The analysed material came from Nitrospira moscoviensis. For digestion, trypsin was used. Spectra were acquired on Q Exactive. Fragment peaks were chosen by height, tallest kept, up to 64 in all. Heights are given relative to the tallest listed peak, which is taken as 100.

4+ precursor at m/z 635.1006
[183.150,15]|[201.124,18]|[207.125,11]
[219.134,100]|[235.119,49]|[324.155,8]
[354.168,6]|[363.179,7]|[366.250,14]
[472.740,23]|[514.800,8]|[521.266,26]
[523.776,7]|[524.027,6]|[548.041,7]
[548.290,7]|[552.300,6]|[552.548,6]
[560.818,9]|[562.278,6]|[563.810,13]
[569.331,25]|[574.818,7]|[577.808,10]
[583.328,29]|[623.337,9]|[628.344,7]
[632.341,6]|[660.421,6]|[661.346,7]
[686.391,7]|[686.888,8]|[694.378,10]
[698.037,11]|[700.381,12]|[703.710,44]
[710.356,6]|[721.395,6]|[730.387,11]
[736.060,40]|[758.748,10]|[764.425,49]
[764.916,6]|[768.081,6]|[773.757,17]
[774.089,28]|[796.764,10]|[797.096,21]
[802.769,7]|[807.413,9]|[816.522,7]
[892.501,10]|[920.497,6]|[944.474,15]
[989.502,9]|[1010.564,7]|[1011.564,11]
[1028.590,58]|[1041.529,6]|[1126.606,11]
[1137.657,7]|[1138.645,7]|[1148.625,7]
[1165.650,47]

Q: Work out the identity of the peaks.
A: [(219.134, "y2"), (1010.564, "y9"), (660.421, "b5"), (1028.590, "b9"), (514.800, "b9 2+"), (1165.650, "b10"), (583.328, "b10 2+"), (700.381, "b12 2+"), (628.344, "b16 3+"), (703.710, "b18 3+"), (736.060, "b19 3+"), (773.757, "b20 3+"), (802.769, "b21 3+"), (201.124, "y2-H2O"), (1011.564, "b9-NH3"), (1148.625, "b10-NH3"), (574.818, "b10-NH3 2+"), (623.337, "b11-NH3 2+"), (1137.657, "a10"), (207.125, "internal-HP-CO"), (235.119, "internal-HP"), (324.155, "internal-PEP"), (363.179, "internal-PHQ"), (562.278, "internal-PHQAQ"), (774.089, "b20 3+ isotope")]

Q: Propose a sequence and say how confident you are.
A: KLRVYVGPDHPHQAQRPEPISL (confident, 99%)